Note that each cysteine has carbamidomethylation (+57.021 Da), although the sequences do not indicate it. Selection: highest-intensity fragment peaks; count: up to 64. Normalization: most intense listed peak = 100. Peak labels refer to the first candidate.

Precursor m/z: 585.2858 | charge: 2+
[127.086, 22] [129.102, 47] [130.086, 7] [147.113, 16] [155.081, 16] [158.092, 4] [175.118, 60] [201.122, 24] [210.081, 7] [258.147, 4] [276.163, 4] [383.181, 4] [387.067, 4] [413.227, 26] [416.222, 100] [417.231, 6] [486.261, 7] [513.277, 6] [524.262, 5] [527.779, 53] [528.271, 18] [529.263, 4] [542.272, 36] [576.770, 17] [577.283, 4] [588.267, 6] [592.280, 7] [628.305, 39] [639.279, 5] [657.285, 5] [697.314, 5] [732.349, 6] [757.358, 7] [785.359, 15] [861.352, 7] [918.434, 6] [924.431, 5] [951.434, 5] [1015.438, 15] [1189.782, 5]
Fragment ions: 175.118 [y1] | 276.163 [y2] | 413.227 [y3] | 542.272 [y4] | 657.285 [y5] | 785.359 [y6] | 527.779 [y8++] | 513.277 [b4] | 628.305 [b5] | 757.358 [b6] | 158.092 [y1-NH3] | 524.262 [y4-H2O] | 639.279 [y5-H2O] | 924.431 [y7-NH3] | 201.122 [a2] | 576.770 [parent-NH3++]
Putative peptide: DLRQDEHTR
Confidence in the match: 99%
PTMs: none
Molecular formula: C46H76N18O18
Calculated monoisotopic mass: 1168.5585 Da
Mass error: -1.2 ppm
Bonds covered: 7 of 8
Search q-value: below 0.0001
Protein match: Ras homolog family member C (Rhoc, A0ABZ3NNM4)
Protein positions: 190-198
Stretches of unproven order: L2-R3

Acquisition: Sample source (organism): Rattus norvegicus. Digestion protease: trypsin. The data come from Q Exactive.